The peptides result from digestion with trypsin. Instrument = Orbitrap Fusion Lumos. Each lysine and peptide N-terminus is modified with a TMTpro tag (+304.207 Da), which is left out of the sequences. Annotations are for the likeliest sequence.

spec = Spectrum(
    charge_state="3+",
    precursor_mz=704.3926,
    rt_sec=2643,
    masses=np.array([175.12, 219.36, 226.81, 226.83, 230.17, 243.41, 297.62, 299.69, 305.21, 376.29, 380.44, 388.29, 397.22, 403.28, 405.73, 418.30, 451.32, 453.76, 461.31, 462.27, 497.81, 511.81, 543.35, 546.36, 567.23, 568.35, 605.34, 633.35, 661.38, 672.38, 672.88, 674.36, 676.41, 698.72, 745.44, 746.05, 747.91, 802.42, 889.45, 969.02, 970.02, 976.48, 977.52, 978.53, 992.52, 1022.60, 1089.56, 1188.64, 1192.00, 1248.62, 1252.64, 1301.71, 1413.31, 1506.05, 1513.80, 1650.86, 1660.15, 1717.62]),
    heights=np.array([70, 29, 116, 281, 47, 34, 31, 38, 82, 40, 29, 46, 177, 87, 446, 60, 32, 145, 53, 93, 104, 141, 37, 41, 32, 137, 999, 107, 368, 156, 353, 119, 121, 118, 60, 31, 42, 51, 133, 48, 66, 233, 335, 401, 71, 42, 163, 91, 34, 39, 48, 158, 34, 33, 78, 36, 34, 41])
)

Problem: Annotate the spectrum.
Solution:
  175.12 y1 +R
  674.36 y6
  802.42 y7 +Q
  889.45 y8 +S
  976.48 y9 +S
  1089.56 y10 +I
  1188.64 y11 +V
  1301.71 y12 +L
  1513.80 y14 +PD
  1650.86 y15 +H
  461.31 b1 +R
  299.69 b2++ +H
  405.73 b4++ +PD
  462.27 b5++ +L
  1022.60 b6 +V
  511.81 b6++
  568.35 b7++ +I
  747.91 b11++
  969.02 b15++
  397.22 b4-NH3++
  453.76 b5-NH3++
  698.72 prec-NH3+++
  305.21 whole tag

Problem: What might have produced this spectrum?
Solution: RHPDLVISSQGSNQLR (confident, 99%)

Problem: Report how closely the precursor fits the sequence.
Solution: The error is -0.4 ppm, given a calculated m/z of 704.3929.

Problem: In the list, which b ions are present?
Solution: b1, b2, b4, b5, b6, b7, b11 and b15.